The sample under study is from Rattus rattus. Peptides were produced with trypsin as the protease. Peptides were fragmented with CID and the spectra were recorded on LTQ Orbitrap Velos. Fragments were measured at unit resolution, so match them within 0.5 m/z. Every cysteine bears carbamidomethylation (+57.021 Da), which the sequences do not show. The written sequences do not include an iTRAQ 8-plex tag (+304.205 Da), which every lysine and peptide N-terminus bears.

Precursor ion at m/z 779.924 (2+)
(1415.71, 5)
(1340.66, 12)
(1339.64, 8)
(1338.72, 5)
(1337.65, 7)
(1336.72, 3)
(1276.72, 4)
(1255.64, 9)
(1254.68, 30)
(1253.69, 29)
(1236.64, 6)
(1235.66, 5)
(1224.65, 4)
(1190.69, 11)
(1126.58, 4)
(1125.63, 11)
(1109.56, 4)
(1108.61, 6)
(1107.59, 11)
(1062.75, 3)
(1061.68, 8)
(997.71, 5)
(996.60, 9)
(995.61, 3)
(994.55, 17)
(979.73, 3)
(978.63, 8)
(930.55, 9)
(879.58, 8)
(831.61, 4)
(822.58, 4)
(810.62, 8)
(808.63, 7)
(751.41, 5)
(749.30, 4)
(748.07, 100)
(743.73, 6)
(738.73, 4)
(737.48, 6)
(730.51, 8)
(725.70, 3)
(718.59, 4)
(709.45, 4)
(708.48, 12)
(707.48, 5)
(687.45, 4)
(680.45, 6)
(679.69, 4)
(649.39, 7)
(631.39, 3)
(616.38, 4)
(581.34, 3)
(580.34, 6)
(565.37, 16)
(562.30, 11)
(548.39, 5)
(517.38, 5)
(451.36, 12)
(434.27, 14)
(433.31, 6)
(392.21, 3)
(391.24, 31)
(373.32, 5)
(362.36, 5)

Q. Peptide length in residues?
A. 9 residues.

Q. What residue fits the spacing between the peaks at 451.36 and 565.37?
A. Subtraction gives 114.01, which matches the residue mass of asparagine (N) (114.04).

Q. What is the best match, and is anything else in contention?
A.
1. EM[Oxidation]VAAGDNK (90%)

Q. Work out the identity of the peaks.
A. 451.36 -> y(1)+, 565.37 -> y(2)+, 737.48 -> y(4)+, 808.63 -> y(5)+, 978.63 -> y(7)+, 1125.63 -> y(8)+, 434.27 -> b(1)+, 581.34 -> b(2)+, 751.41 -> b(4)+, 822.58 -> b(5)+, 994.55 -> b(7)+, 433.31 -> y(1)-H2O+, 548.39 -> y(2)-NH3+, 1107.59 -> y(8)-H2O+, 879.58 -> y(6)+ or b(6)+, 979.73 -> y(7)+ iso1, 995.61 -> b(7)+ iso1, 1126.58 -> y(8)+ iso1

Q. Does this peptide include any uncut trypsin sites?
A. None were missed.